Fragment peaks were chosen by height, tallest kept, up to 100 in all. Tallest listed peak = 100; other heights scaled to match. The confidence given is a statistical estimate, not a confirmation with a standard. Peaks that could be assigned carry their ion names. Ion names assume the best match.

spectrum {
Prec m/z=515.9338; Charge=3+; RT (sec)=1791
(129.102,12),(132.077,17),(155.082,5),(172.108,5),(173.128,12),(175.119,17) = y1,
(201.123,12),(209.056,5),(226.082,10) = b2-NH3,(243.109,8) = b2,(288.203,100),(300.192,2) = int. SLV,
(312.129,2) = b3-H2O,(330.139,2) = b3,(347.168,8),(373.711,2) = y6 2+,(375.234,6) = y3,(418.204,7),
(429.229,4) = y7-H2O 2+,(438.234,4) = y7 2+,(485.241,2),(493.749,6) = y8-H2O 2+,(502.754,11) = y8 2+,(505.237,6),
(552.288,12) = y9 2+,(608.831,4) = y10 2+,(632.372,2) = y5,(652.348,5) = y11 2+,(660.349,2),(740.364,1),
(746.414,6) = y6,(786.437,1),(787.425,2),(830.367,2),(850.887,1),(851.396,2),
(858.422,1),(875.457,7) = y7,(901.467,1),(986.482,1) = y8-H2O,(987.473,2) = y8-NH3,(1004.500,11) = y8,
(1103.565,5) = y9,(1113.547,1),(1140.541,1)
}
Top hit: NQSLVEENEKLSR (confidence 99%)
Formula: C63H108N20O25; Intensity explained: 39%; Protein: Chromosome-associated kinesin KIF4 (Kif4, P33174)

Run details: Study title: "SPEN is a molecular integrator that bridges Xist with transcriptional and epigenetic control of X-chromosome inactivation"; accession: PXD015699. Origin (species): Mus musculus. The proteins were cleaved with trypsin. Peptides were fragmented with HCD and the spectra were recorded on Q Exactive HF-X.